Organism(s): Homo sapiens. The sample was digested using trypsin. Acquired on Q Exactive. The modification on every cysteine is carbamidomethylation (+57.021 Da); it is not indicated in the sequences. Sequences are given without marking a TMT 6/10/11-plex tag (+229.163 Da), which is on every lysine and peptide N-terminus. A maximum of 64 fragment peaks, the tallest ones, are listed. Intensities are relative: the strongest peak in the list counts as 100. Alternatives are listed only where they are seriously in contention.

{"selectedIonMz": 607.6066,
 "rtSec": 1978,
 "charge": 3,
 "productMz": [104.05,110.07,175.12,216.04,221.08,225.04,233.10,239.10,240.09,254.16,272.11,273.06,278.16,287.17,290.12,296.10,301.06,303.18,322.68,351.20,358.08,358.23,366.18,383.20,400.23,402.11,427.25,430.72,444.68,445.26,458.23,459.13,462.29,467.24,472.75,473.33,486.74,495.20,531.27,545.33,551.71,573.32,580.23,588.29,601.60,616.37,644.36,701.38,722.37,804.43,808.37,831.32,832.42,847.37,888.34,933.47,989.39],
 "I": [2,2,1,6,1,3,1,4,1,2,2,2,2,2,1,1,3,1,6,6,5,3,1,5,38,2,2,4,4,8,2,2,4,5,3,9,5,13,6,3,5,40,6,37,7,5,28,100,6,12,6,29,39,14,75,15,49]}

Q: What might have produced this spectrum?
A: GASQAGMTGY(+79.97)GMPRQ (99%)

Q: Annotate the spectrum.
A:
m/z 104.05: immonium M
m/z 216.04: immonium Y(ph)
m/z 233.10: int(MT)
m/z 254.16: int(PR)
m/z 272.11: int(GMT-H2O)
m/z 273.06: int(GY(+79.97)-CO)
m/z 290.12: int(GMT)
m/z 301.06: int(GY(+79.97))
m/z 303.18: y2
m/z 358.08: int(GY(+79.97)G)
m/z 383.20: y3-NH3
m/z 400.23: y3
m/z 402.11: int(TGY(+79.97))
m/z 427.25: b3-H2O
m/z 444.68: y7²⁺
m/z 445.26: b3
m/z 459.13: int(TGY(+79.97)G)
m/z 495.20: y8²⁺
m/z 531.27: y4
m/z 545.33: a4
m/z 551.71: y9-H2O²⁺
m/z 573.32: b4
m/z 580.23: y10-H2O²⁺
m/z 588.29: y5
m/z 601.60: precursor-H2O³⁺
m/z 644.36: b5
m/z 701.38: b6
m/z 804.43: a7
m/z 831.32: y6
m/z 832.42: b7
m/z 888.34: y7
m/z 933.47: b8
m/z 989.39: y8

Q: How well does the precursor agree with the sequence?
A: Computed m/z 607.6056, giving +1.7 ppm error.

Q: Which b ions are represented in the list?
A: b3, b4, b5, b6, b7 and b8.

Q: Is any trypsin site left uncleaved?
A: 1 left uncut: after R14.

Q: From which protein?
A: Transgelin-2 (TAGLN2, P37802), residues 183 to 197; the same sequence is also encoded elsewhere (other genes: 1).